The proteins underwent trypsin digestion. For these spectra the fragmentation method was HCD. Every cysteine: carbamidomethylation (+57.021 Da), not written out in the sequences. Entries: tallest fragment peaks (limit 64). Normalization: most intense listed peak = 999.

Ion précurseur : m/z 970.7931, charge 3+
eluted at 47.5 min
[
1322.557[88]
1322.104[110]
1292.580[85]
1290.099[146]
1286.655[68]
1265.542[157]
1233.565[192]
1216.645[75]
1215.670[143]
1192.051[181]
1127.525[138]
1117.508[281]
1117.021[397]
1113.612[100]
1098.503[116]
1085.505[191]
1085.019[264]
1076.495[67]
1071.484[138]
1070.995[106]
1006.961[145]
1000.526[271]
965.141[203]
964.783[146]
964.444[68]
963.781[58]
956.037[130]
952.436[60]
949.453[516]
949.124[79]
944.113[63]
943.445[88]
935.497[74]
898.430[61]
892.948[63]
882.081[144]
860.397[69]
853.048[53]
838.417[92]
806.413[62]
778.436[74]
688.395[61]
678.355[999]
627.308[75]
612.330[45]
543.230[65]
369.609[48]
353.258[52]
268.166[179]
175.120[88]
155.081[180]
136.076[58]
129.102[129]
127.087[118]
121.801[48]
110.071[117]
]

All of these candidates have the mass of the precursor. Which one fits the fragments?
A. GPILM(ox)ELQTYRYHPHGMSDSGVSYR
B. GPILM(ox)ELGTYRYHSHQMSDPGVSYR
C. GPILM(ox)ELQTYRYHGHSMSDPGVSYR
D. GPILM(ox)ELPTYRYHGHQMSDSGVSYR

Candidate C.

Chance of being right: 99%
Marked peaks:
- y6, 678.355
- b19++, 1117.021
- y21-CH4SO++, 1233.565
- y20++, 1192.051
- b2, 155.081
- b3, 268.166
- y21++, 1265.542
- prec-H2O+++, 964.783
- y17++, 1006.961
- y19++, 1127.525
- a2, 127.087
- immonium H, 110.071
- y10, 1098.503
- y22++, 1322.104
- y18++, 1070.995
- b14++, 838.417
- y1, 175.120
- y12, 1292.580
- b15-NH3++, 898.430
- immonium Y, 136.076